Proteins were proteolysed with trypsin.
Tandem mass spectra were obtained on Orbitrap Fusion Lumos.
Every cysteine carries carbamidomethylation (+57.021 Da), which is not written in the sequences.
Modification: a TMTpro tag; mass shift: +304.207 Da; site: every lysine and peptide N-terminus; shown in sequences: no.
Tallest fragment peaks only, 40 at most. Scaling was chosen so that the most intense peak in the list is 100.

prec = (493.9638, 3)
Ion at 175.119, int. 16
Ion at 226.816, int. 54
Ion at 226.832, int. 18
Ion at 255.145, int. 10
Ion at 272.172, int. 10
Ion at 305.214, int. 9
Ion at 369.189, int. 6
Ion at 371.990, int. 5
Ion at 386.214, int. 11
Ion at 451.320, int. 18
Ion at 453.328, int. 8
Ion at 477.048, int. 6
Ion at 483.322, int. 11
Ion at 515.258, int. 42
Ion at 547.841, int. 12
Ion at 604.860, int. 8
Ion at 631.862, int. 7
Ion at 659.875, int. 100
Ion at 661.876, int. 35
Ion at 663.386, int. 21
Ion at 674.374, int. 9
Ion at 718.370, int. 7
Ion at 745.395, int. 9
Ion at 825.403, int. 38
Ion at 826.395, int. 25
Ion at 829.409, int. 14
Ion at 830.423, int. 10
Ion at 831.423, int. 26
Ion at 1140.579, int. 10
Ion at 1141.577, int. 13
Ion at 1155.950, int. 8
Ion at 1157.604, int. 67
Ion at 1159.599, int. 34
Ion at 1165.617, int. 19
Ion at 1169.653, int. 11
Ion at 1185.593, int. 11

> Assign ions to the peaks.
175.12	y1
272.17	y2
386.21	y3
515.26	y4
483.32	b3^2
547.84	b4^2
604.86	b5^2
255.15	y2-17
369.19	y3-17
305.21	tag ion

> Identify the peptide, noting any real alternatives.
LKN(+0.98)ENPR
Confidence: almost certain, 99%

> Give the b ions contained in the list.
b3, b4 and b5.

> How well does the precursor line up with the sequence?
That is an error of -0.4 ppm, since the calculated m/z is 493.9640.

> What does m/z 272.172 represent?
Assignment for m/z 272.172: y2, i.e. the last 2 residues (PR), charge 1+.